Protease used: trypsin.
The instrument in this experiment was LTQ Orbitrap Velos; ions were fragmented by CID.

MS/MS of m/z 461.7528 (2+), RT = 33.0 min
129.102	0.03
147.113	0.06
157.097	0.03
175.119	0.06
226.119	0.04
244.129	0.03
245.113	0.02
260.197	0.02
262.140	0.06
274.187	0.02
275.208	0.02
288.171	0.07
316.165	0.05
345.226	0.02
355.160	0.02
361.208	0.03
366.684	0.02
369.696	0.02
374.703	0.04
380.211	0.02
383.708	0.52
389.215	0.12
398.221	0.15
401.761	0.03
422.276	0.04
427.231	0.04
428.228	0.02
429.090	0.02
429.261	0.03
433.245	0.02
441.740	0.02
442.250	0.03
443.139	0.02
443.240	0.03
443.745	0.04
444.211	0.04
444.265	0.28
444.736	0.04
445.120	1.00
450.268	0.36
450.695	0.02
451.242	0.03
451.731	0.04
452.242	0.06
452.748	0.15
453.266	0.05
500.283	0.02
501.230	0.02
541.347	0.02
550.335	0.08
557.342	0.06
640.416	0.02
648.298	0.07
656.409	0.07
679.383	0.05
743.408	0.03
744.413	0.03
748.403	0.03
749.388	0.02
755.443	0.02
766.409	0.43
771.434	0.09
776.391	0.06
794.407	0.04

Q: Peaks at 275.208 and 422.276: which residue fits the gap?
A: The spacing comes out at 147.068. That corresponds to phenylalanine (F), residue mass 147.068.

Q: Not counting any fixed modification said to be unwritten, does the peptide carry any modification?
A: No, there is none to report.

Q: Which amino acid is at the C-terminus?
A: Lysine (K).

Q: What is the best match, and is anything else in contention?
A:
- GVSEQFKK - almost certain, 99%

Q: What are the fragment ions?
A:
y6++: 383.708
y6: 766.409
precursor-H2O++: 452.748
y4: 550.335
b6: 648.298
b7: 776.391
y1: 147.113
y5: 679.383
internal-VSEQ: 444.211
y6-H2O++: 374.703
y3: 422.276
b3-H2O: 226.119
b3: 244.129
b2: 157.097
y6-H2O: 748.403
a2: 129.102
b4-H2O: 355.160
y2: 275.208
y6-NH3: 749.388
y7++: 433.245
b5: 501.230

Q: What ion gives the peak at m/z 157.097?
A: m/z 157.097 corresponds to b2, i.e. the first 2 residues (GV), charge 1+.

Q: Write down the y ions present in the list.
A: y1, y2, y3, y4, y5, y6 and y7.